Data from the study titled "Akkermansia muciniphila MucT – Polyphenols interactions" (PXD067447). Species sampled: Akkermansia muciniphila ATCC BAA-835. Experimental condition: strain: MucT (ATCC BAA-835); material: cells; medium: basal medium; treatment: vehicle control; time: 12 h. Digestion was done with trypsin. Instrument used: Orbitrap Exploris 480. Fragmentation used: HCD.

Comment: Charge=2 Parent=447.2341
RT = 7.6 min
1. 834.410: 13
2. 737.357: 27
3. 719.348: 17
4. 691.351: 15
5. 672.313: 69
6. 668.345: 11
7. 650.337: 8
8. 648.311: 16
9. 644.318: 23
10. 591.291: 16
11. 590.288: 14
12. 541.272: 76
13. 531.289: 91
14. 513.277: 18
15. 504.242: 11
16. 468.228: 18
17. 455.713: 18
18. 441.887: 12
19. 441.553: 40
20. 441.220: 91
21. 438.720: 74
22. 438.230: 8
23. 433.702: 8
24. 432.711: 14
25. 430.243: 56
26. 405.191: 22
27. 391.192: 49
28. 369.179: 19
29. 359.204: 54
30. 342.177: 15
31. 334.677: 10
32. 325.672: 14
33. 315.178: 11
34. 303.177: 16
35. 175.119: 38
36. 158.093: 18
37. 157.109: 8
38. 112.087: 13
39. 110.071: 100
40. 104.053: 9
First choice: RFASEGAR
Probability correct: 0.99
PTMs: none
Theoretical neutral mass: 892.4515 Da
Share of listed intensity explained: 26%
Backbone bonds with an ion: 5 of 7
Order not shown by the fragments: A3-E5
Ions assigned: 112.087 -> imm(R-17), 157.109 -> y1-18, 158.093 -> y1-17, 175.119 -> y1, 303.177 -> y3, 369.179 -> y7(2+), 438.230 -> precursor-18(2+), 438.720 -> precursor-17(2+), 590.288 -> y6, 591.291 -> b5, 648.311 -> b6, 691.351 -> a7, 719.348 -> b7, 737.357 -> y7
Likely co-fragmented peptide: TGRPEMHTAPSR (3+), giving 315.178 -> b3, 359.204 -> y3, 430.243 -> y4, 531.289 -> y5, 541.272 -> b5, 668.345 -> y6, 672.313 -> b6